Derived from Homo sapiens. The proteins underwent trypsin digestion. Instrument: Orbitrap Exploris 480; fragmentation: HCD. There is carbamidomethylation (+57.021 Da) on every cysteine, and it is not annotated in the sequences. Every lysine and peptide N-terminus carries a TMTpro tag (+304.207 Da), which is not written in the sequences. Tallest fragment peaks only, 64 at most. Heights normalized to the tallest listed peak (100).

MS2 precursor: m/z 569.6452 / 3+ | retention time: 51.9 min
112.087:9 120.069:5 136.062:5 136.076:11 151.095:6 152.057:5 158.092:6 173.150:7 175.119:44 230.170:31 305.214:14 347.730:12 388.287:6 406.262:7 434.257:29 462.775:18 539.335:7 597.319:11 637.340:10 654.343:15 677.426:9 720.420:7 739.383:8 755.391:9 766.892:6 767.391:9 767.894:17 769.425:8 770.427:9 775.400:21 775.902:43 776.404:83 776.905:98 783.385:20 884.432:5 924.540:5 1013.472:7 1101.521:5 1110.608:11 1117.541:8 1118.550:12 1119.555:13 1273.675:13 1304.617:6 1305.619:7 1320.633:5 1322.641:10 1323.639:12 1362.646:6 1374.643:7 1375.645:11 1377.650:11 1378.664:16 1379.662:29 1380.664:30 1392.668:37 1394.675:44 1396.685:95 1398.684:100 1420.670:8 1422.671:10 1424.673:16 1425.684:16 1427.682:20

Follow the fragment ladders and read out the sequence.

Precursor: m/z 569.6452; charge: 3+; neutral mass: 1705.914 Da.

Start at 19.018 (water plus a proton) and follow the y series from the C-terminus:
y1 175.119: +156.101 = R
y? 924.540: +749.421 = residues not identified by this step
y? 1110.608: +186.068 = tentatively W, or A + D, or E + G, order unknown
y? 1273.675: +163.067 = Y
Final y -> MH+: 433.25 = E with the terminal +304.21

b series read N-terminus first; origin at a proton (1.007):
b1 434.257: +433.250 = E with the terminal +304.21
b2 597.319: +163.062 = Y
b3 654.343: +57.024 = G
b4 783.385: +129.042 = E
b5 884.432: +101.047 = T
b6 1013.472: +129.040 = E
End of the b ladder to MH+ - H2O: 675.44 = residues not identified by this step

From b 1013.472, y 175.119 and the neutral mass: 519.34 = tentatively K(+304.21) + S, order unknown

What the steps support is EYGETE{519.34}R; they leave the rest open.

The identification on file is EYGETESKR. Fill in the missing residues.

SK(+304.21) accounts for the 519.34 gap (calc. 519.334).
Whole peptide: calculated 1705.913 Da, measured 1705.914.

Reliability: firm
Marked peaks: y1 = 175.119; y3^2 = 347.730; y5 = 924.540; y5^2 = 462.775; y7 = 1110.608; y8 = 1273.675; y8^2 = 637.340; b1 = 434.257; b2 = 597.319; b3 = 654.343; b4 = 783.385; b5 = 884.432; b6 = 1013.472; y1-NH3 = 158.092; y3-NH3 = 677.426; a1 = 406.262; a4 = 755.391; immonium R-NH3 = 112.087; immonium Y = 136.076; tag ion = 305.214